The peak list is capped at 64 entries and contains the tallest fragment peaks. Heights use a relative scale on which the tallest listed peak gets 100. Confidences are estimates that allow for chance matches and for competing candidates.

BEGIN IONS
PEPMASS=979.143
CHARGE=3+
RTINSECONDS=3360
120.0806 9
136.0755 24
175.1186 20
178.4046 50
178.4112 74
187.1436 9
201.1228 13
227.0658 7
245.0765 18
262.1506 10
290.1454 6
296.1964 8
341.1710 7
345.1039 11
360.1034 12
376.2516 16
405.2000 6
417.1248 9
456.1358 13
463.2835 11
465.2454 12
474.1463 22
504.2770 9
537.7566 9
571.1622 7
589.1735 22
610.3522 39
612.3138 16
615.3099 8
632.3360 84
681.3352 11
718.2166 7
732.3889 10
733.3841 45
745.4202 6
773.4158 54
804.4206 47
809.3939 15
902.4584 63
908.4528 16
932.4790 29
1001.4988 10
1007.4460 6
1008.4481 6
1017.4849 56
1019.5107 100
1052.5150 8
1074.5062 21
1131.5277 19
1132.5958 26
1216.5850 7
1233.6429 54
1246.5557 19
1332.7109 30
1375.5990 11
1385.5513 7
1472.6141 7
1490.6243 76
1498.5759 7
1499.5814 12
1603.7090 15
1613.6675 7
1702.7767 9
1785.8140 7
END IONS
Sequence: (tmtpro)-ASFYEDGGDEDIVTISQATPSSVSR (0.99)
Intensity explained: 72% | Cleavages seen: 21 of 24 | Protein match: NSFL1 cofactor p47 (NSFL1C, Q9UNZ2) | Protein positions: 39-63 | Organism: Homo sapiens | Neutral mass: 2934.407 Da | Peptide ends: one end was not made by the enzyme
Fragment ions: 120.08 = F immonium, 136.08 = Y immonium, 175.12 = y1, 201.12 = int(VT), 227.07 = int(ED-H2O), 245.08 = int(ED), 262.15 = y2, 345.10 = int(DGGD), 360.10 = int(DED), 376.25 = b1, 417.12 = int(GDED), 463.28 = b2, 610.35 = b3, 615.31 = y6-NH3, 632.34 = y6, 733.38 = y7, 745.42 = a4, 773.42 = b4, 804.42 = y8, 902.46 = b5, 932.48 = y9, 1001.50 = y10-H2O, 1017.48 = b6, 1019.51 = y10, 1074.51 = b7, 1131.53 = b8, 1132.60 = y11, 1233.64 = y12, 1246.56 = b9, 1332.71 = y13, 1375.60 = b10, 1472.61 = b11-H2O, 1490.62 = b11, 1603.71 = b12, 1702.78 = b13, 1785.81 = b14-H2O

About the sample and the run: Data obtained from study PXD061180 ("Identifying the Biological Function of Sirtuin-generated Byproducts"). Species sampled: Homo sapiens. Recorded for this sample: strain: HCT116; material: cell lysate; extract: soluble fraction after 48-58 °C heat gradient; multiplexed treatments: water control, O-acetyl-ADP-ribose, ADP-ribose, nicotinamide, NAD, AMP (1 mM each). The digesting enzyme was trypsin. Instrument = Orbitrap Fusion Lumos; fragmentation = HCD.